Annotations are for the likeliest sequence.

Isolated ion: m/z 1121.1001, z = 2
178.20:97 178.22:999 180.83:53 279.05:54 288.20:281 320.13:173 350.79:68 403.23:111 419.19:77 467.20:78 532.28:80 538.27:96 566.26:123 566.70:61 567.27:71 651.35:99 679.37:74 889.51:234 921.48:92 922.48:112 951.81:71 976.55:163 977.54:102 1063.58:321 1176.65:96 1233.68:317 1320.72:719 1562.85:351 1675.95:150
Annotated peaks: 288.20 y2, 403.23 y3, 679.37 y5, 889.51 y7, 976.55 y8, 1063.58 y9, 1176.65 y10, 1233.68 y11, 1320.72 y12, 1562.85 y13, 1675.95 y14, 320.13 b3, 467.20 b4, 566.26 b5, 921.48 b7, 538.27 a5, 419.19 internal GDFV
Best candidate: FGDFVLK(gg)SGLSSPIYIDLR
Confidence: 99%
Molecular formula: C104H161N25O30
Monoisotopic mass: 2240.1841 Da
Bonds covered: 13 of 18
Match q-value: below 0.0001
Protein match: Uridine 5'-monophosphate synthase (UMPS, P11172)
Residues: 23-41
Organism: Homo sapiens
Observed mass: 2240.186 Da
Stretches of unproven order: F1-D3, P13-I14, Y15-I16, L18-R19

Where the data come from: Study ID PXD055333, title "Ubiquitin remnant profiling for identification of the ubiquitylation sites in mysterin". Species sampled: Homo sapiens. Cleavage enzyme: trypsin. Note that the data were acquired on Orbitrap Fusion Lumos with HCD fragmentation.